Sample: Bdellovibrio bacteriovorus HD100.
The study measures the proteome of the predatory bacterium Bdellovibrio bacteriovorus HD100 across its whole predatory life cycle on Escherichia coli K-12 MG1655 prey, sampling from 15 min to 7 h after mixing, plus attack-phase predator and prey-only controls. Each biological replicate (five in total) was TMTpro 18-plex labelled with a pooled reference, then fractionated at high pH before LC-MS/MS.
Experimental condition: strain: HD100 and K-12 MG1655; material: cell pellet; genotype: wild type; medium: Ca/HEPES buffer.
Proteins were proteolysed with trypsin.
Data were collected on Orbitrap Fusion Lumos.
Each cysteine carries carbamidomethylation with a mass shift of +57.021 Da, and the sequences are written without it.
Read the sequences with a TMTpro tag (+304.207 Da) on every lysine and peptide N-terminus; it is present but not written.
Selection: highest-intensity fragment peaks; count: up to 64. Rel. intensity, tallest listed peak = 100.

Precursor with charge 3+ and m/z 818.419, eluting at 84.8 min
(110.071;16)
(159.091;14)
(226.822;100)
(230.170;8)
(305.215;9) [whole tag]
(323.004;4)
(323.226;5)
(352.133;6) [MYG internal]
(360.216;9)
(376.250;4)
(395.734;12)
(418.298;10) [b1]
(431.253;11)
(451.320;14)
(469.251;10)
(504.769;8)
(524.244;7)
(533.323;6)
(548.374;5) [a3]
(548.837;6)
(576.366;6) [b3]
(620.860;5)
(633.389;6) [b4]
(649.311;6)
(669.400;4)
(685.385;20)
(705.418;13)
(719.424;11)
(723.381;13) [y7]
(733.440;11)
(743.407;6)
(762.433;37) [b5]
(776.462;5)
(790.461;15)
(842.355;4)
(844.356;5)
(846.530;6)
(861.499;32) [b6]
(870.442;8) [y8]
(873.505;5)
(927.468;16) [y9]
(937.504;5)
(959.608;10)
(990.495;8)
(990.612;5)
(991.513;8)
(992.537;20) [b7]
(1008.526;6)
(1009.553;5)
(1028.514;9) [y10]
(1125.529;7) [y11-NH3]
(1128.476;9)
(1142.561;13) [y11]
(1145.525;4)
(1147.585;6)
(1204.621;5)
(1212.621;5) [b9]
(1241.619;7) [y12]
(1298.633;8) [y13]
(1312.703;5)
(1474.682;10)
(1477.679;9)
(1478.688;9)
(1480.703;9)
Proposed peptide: IASGEVMYGVNTGFGAFSSVR (99%)
Modified residues: only the fixed ones
Calculated monoisotopic mass: 2452.2381 Da
Matched intensity: 32%
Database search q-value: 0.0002
Protein's organism: Bdellovibrio bacteriovorus
Precursor neutral mass: 2452.235 Da